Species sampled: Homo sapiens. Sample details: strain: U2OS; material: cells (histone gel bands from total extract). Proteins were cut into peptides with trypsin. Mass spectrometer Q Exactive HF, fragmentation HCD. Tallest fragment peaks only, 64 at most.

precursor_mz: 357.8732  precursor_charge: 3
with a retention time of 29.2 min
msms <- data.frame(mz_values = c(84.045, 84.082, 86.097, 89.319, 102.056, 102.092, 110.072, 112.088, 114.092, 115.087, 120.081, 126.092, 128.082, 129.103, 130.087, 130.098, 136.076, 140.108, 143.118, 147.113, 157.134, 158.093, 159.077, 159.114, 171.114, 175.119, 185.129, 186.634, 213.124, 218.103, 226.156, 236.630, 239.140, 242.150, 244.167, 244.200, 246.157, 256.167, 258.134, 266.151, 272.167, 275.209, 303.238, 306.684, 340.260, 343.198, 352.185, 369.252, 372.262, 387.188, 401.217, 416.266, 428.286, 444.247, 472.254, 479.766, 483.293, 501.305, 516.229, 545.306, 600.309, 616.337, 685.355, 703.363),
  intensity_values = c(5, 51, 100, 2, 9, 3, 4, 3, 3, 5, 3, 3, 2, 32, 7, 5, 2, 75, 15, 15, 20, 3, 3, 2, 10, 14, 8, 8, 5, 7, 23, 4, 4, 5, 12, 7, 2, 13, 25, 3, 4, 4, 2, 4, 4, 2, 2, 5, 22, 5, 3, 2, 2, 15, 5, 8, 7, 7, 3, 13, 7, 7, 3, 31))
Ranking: {"LAK(+56.03)SDEPKK": 0.90}
Formula: C47H82N12O16
Precursor error: +0.6 ppm
Backbone bonds with an ion: 8 of 8
Organism: Homo sapiens
Fragment annotation:
E-H2O immonium 84.045
K-NH3 immonium 84.082
L/I immonium 86.097
E immonium 102.056
y1-H2O+ 129.103
y1-NH3+ 130.087
y1+ 147.113
a2+ 157.134
b2+ 185.129
y3++ 186.634
y4-H2O++ 242.150
y2+ 275.209
internal AK(+56.03)S 343.198
y6++ 352.185
b3+ 369.252
y3+ 372.262
internal K(+56.03)SD 387.188
y7++ 444.247
y8++ 479.766
y4-H2O+ 483.293
y4+ 501.305
internal K(+56.03)SDE 516.229
y5+ 616.337
y6-H2O+ 685.355
y6+ 703.363